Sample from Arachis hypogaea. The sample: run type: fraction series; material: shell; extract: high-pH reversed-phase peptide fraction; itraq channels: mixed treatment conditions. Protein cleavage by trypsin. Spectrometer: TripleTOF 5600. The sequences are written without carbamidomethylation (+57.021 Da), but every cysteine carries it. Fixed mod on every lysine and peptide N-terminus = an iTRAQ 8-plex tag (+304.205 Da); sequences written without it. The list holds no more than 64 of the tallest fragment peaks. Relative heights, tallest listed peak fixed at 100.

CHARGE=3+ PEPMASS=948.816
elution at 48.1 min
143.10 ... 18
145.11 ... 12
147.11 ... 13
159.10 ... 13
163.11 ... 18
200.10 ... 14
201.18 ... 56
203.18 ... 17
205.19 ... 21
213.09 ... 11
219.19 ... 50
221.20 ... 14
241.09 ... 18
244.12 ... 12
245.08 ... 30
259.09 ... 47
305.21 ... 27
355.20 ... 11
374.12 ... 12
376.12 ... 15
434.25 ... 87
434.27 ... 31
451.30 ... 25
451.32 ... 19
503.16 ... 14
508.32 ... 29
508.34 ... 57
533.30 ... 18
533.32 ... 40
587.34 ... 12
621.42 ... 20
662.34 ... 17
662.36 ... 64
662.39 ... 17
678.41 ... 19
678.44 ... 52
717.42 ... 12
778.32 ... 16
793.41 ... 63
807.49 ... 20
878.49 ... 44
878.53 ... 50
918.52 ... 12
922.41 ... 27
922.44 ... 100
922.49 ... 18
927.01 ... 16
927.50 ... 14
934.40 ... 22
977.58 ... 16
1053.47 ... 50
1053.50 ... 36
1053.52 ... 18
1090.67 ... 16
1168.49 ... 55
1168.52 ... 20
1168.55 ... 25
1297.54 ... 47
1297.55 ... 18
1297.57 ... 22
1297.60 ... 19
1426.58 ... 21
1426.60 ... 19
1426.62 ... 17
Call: EVEMEMDEEEAQLVAEGLGK, 99%
Explained intensity: 36%
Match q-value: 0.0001
Peak assignments: 305.21 is whole tag, 451.32 is y1, 508.34 is y2, 533.32 is b2, 621.42 is y3, 662.36 is b3, 678.44 is y4, 793.41 is b4, 807.49 is y5, 878.53 is y6, 922.44 is b5, 977.58 is y7, 1053.50 is b6, 1090.67 is y8, 1168.52 is b7, 1297.55 is b8, 1426.60 is b9